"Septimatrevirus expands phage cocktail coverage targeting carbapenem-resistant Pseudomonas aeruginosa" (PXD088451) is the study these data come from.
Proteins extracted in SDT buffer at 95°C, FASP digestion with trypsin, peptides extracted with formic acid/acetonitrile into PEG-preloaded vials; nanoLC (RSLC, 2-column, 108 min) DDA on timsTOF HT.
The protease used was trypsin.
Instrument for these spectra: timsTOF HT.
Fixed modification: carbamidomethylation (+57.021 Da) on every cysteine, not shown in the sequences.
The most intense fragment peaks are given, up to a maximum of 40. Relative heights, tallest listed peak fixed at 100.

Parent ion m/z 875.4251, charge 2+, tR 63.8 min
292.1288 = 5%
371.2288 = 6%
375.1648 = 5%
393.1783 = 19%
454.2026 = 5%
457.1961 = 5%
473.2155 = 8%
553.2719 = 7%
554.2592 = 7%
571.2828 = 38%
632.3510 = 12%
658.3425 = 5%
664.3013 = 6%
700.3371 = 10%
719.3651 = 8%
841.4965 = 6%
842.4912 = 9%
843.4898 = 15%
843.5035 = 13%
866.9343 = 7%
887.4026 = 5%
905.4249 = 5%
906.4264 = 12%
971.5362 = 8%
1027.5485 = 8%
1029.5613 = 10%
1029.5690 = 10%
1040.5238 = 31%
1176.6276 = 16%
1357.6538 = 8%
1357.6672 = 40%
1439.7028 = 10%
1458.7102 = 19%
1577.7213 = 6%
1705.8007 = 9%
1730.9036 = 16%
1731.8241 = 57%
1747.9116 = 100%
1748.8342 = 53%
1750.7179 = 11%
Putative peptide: QYTP[+15.9949]GFPGDLIEDGPK, doubtful
Neutral mass: 1748.836 Da
Matched peaks: b2 at 292.1288; b3-H2O at 375.1648; b3 at 393.1783; y6 at 658.3425; y10 at 1040.5238; y13 at 1357.6672; y14 at 1458.7102